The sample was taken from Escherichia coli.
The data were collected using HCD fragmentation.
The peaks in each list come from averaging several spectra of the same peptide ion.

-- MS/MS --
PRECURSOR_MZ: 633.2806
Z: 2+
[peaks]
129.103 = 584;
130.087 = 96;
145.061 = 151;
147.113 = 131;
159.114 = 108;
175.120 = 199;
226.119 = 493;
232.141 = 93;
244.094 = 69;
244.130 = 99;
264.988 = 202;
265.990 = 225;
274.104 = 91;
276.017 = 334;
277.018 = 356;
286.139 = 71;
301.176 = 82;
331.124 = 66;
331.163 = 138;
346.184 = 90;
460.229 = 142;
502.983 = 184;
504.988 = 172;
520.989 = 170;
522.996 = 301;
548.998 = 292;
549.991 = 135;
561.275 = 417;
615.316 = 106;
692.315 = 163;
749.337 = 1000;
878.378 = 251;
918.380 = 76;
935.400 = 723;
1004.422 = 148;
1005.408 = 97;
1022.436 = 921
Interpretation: GSVSGEGMTNNGR, near certain
Modifications: none | Chemical formula: C47H80N18O21S | Matched intensity: 60% | Bond coverage: 11 of 12 | Residues the ladder does not order: G1-S2
Peak labels: 145.06 -> b2 | 175.12 -> y1 | 226.12 -> b3-H2O | 232.14 -> y2 | 244.09 -> int GEG | 244.13 -> b3 | 274.10 -> int SGE | 331.12 -> int SGEG | 331.16 -> b4 | 346.18 -> y3 | 460.23 -> y4 | 561.28 -> y5 | 692.32 -> y6 | 749.34 -> y7 | 878.38 -> y8 | 918.38 -> y9-NH3 | 935.40 -> y9 | 1004.42 -> y10-H2O | 1005.41 -> y10-NH3 | 1022.44 -> y10